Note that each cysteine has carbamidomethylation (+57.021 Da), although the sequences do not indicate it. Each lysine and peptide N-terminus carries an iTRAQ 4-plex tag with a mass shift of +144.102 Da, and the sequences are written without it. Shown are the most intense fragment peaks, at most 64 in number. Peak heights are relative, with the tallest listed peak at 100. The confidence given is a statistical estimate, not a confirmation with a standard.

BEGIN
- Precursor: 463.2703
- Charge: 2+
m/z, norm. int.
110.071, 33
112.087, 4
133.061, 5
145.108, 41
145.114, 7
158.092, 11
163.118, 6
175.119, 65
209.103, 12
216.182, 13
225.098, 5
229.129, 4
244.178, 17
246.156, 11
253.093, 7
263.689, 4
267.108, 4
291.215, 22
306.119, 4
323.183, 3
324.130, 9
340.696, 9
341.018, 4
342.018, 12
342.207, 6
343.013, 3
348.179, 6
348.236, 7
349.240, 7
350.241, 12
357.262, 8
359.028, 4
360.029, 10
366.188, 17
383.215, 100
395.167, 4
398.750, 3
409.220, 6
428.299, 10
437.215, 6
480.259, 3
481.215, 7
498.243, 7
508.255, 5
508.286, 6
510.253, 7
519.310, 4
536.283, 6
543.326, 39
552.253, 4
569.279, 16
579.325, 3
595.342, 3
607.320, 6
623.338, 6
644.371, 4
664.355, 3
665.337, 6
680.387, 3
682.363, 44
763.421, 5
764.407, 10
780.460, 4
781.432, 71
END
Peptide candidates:
1. VLADHAR, probability 99%
Modified residues: only the fixed ones
Formula: C37[13C]3H68N13[15N]O11
Backbone bonds with an ion: 6 of 6
Protein match: Alanine--tRNA ligase, cytoplasmic (Aars1, Q8BGQ7)
Taxon: Mus musculus
Measured neutral mass: 924.526 Da
Stretches of unproven order: none
Fragment ions: y1 175.119, y2 246.156, y3 383.215, y4 498.243, y5 569.279, y6 682.363, b1 244.178, b2 357.262, b3 428.299, b4 543.326, b5 680.387, b5(2+) 340.696, y1-NH3 158.092, y2-NH3 229.129, y3-NH3 366.188, y4-NH3 481.215, y5-NH3 552.253, y6-H2O 664.355, y6-NH3 665.337, a1 216.182, int. HA 209.103, int. DH-CO 225.098, int. DH 253.093, int. ADH 324.130, int. ADHA 395.167, int. LADH 437.215, immonium H 110.071, immonium R-NH3 112.087, tag ion 145.108

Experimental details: Sample: Mus musculus. Experimental condition: material: sperm; itraq mix: Cmtm4 knockout and wild type. Cleavage enzyme: trypsin. Data were collected on Q Exactive.